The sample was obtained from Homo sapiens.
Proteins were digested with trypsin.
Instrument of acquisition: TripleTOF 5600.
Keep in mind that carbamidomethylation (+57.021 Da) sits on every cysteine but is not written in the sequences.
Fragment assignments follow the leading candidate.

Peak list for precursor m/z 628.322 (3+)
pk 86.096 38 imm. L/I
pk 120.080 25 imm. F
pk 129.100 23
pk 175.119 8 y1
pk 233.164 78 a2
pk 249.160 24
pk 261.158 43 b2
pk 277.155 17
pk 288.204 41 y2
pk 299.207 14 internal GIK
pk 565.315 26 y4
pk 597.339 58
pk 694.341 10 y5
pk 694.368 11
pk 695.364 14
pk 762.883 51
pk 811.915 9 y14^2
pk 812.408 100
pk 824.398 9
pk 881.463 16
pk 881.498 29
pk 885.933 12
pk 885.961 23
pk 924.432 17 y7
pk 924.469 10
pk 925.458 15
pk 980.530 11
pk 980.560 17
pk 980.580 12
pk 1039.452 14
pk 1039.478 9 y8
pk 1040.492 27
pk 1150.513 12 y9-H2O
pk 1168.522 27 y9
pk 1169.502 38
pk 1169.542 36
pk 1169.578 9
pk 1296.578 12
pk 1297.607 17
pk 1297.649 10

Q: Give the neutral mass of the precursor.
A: The neutral mass is 1881.944 Da, from (m/z − 1.00728) × 3.

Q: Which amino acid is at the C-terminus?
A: The residue is arginine (R).

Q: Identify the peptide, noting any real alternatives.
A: IFVGGIKEDTEEYNLR
Conf.: secure, 99%

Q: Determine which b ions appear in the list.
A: b2.

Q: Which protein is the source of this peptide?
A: Heterogeneous nuclear ribonucleoprotein A3 (HNRNPA3, P51991), residues 128 to 143.

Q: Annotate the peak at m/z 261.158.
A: That peak, m/z 261.158, is b2: the first 2 residues (IF), charge 1+.

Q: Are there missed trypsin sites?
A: The enzyme failed to cut after K7, giving a count of 1.